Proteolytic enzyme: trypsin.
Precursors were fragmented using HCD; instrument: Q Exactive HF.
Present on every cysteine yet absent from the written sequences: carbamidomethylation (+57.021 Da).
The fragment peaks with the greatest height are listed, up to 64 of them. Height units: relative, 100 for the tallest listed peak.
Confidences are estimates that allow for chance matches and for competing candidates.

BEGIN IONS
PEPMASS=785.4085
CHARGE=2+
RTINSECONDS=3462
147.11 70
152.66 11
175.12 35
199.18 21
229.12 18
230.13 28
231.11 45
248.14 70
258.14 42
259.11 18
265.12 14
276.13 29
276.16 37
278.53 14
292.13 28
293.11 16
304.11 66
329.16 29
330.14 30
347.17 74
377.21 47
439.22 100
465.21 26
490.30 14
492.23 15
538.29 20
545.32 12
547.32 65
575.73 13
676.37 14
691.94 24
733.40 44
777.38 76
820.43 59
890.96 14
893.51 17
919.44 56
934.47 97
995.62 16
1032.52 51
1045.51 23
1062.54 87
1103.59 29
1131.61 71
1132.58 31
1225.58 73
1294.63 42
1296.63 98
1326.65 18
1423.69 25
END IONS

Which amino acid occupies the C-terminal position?
K = lysine.

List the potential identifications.
RFQIMNEIVYEK
Confidence in the match: secure

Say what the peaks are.
147.11 (y1) | 258.14 (y2-H2O) | 439.22 (y3) | 538.29 (y4) | 545.32 (b4) | 676.37 (b5) | 919.44 (b7) | 1032.52 (b8) | 1103.59 (a9) | 1131.61 (b9) | 1423.69 (b11)
Further peaks fit a co-eluting peptide: QFAYQNSWGLTTR (2+, m/z 786.38): 175.12 (y1) | 347.17 (b3) | 377.21 (y3) | 490.30 (y4) | 547.32 (y5) | 733.40 (y6) | 820.43 (y7) | 934.47 (y8) | 1062.54 (y9) | 1296.63 (y11)